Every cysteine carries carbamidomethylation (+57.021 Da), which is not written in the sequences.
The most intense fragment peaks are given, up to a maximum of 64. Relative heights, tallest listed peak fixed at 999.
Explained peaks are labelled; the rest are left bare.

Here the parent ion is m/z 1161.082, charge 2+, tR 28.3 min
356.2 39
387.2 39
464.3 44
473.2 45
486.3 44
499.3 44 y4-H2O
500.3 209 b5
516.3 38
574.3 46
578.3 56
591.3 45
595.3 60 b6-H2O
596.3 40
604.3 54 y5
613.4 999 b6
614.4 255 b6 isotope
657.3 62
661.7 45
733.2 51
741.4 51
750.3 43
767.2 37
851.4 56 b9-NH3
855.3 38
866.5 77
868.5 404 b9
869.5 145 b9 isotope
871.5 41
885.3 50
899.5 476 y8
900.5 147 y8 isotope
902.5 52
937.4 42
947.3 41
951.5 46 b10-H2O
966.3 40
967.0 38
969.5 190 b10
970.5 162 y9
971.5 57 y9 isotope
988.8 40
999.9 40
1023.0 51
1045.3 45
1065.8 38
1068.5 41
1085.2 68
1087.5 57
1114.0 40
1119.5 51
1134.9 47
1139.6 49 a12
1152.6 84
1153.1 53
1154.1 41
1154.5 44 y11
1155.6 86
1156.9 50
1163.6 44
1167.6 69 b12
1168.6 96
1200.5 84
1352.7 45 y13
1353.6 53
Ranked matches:
1. QSGQVLPSATPTPSAPPTSQQEL (strong)
Mods: none; Calculated mass: 2320.1547 Da

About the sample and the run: Derived from Homo sapiens. Experimental condition: material: neural retina; clinical group: healthy (no visual impairment). The enzyme used for digestion was chymotrypsin. Acquired on timsTOF Pro 2. Fragment masses are of low resolution, good to about 0.5 m/z.